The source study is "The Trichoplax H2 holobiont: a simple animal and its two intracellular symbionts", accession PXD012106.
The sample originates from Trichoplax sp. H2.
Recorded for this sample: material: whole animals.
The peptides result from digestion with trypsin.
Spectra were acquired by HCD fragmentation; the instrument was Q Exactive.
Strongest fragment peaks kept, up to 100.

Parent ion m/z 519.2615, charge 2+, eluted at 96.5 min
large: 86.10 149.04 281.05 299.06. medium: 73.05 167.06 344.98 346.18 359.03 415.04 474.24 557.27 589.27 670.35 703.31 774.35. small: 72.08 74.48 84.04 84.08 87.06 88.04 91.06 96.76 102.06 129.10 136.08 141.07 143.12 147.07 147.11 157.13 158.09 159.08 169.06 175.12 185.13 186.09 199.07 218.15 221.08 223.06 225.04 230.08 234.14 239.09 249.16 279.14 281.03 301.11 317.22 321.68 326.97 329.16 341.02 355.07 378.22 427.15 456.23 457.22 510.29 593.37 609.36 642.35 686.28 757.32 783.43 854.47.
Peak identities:
ion	m/z
y1 +K	147.11
y2 +A	218.15
y3 +V	317.22
y5 +YI	593.37
y1-18	129.10
b4-18	427.15
a1	102.06
immonium V	72.08
immonium E-18	84.04
immonium K-17	84.08
immonium L/I	86.10
immonium D	88.04
immonium Y	136.08
Assignment: EDAEYIVAK - 95%
Chemical formula: C46H72N10O17
Calculated mass: 1036.5077 Da
Mass error: +0.7 ppm
Bond coverage: 4 of 8
Order taken from the database: E1-E4, Y5-I6